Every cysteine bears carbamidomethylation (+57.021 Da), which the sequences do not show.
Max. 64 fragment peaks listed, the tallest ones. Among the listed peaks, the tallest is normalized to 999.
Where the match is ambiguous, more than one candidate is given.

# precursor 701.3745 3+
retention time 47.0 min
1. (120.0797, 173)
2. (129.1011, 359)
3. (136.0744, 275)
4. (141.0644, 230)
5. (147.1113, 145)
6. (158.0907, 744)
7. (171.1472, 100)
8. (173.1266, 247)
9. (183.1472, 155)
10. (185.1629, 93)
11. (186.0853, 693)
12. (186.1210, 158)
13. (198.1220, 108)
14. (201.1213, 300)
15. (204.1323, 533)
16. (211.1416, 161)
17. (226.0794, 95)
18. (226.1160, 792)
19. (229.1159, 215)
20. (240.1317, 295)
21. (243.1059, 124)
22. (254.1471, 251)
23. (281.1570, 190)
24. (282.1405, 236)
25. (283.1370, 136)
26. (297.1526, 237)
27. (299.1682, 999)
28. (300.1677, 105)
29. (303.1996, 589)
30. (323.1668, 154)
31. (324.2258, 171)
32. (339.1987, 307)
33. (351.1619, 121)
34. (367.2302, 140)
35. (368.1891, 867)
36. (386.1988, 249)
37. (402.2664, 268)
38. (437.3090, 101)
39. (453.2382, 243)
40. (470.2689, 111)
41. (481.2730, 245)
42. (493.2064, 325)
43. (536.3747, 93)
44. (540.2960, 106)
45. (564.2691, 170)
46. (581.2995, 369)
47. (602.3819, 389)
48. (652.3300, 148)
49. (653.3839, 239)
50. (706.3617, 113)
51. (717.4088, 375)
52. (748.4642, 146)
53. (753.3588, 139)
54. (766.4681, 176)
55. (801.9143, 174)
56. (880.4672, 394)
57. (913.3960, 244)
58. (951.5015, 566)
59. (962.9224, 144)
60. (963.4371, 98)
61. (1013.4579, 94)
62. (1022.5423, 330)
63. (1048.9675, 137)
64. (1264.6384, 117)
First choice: NAISLPQLNQAAYDSLVVGK with an M+1 precursor
Confidence in the match: strong
Modifications: none
Elemental formula: C93H153N25O30
Theoretical neutral mass: 2100.1215 Da
Intensity explained: 71%
Cleavages seen: 14 of 19
Species: Homo sapiens
Precursor neutral mass: 2101.102 Da (M+1 peak)
Interpreted peaks:
129.1011 y1-H2O
136.0744 imm Y
147.1113 y1
158.0907 a2
173.1266 IS-CO internal
183.1472 LP-CO internal
186.0853 b2
186.1210 y2-H2O
198.1220 PQ-CO internal
201.1213 IS internal
204.1323 y2
211.1416 LP internal
226.1160 PQ internal
243.1059 NQ internal
281.1570 b3-H2O
282.1405 b3-NH3
299.1682 b3
303.1996 y3
339.1987 LPQ internal
368.1891 b4-H2O
386.1988 b4
402.2664 y4
453.2382 PQLN internal
481.2730 b5-H2O
581.2995 PQLNQ internal
602.3819 y6
652.3300 PQLNQA internal
717.4088 y7
801.9143 y15^2
880.4672 y8
951.5015 y9
1022.5423 y10
1264.6384 y12

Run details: The sample was sourced from Homo sapiens. Proteolysis was carried out with trypsin. The spectra were recorded with HCD fragmentation.